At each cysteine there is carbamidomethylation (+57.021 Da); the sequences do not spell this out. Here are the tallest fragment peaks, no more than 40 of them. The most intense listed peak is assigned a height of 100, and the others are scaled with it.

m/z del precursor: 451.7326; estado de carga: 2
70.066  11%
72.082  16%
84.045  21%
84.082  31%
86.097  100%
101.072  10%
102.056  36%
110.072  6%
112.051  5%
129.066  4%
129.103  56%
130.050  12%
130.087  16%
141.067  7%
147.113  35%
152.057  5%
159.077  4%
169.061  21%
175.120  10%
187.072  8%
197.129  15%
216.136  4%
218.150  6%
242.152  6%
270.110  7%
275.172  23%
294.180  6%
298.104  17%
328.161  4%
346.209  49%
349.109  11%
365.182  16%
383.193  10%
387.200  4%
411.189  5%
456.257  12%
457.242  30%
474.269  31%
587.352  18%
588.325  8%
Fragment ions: 147.113 (y1); 218.150 (y2); 275.172 (y3); 346.209 (y4); 474.269 (y5); 587.352 (y6); 294.180 (y6^2); 187.072 (b2); 129.103 (y1-H2O); 130.087 (y1-NH3); 457.242 (y5-NH3); 169.061 (b2-H2O); 298.104 (b3-H2O); 411.189 (b4-H2O); 102.056 (a1); 159.077 (a2); 129.066 (internal AG); 242.152 (internal IQ); 328.161 (internal QAGA); 84.045 (Imm-E-H2O); 84.082 (Imm-K-NH3); 86.097 (Imm-L/I); 101.072 (Imm-Q)
Matches:
  EGEIQAGAK (99%)
PTMs: none
Formula: C37H63N11O15
Bond coverage: 7 of 8
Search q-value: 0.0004
Source protein: Cytoplasmic dynein 1 intermediate chain 2 (DYNC1I2, Q13409)
Position in protein: 256-264
Protein's organism: Homo sapiens

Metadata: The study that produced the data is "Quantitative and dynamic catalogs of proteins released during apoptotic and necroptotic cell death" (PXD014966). The biological material was derived from Homo sapiens. Urea denaturation and sonication, DTT reduction, iodoacetamide alkylation, LysC/trypsin overnight digestion, C18 StageTip cleanup; label-free LC-MS/MS on Orbitrap instruments. The sample: treatment: vehicle (DMSO); time: 7 h; method: label-free. Cleaved with trypsin. Fragmentation by HCD.